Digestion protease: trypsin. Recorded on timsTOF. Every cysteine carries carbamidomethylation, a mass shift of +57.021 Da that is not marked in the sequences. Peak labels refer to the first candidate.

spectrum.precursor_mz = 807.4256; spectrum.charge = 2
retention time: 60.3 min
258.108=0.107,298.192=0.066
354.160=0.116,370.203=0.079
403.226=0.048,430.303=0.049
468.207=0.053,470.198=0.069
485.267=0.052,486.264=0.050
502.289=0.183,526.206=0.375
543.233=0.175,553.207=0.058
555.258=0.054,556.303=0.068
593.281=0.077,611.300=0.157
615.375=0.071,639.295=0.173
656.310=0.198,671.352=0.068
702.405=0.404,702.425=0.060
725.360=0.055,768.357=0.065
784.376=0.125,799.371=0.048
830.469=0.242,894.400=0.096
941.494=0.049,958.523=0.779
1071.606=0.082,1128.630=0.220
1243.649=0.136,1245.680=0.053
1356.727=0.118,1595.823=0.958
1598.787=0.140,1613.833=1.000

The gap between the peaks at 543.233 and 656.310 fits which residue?
For a gap of 113.077, the match is leucine or isoleucine (L/I), with residue mass 113.084.

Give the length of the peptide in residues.
It has 14 residues.

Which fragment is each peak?
502.29 [y4] | 615.38 [y5] | 702.41 [y6] | 830.47 [y7] | 958.52 [y8] | 1071.61 [y9] | 1128.63 [y10] | 1243.65 [y11] | 1356.73 [y12] | 258.11 [b2] | 543.23 [b5] | 656.31 [b6] | 784.38 [b7] | 485.27 [y4-NH3] | 941.49 [y8-NH3] | 556.30 [y10-NH3^2] | 354.16 [b3-NH3] | 468.21 [b4-H2O] | 526.21 [b5-NH3] | 639.30 [b6-NH3] | 1613.83 [p] | 370.20 [internal IQQ]

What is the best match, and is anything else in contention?
QELDGIQQSLQNIK
Certainty: 0.99
Could also be: n/a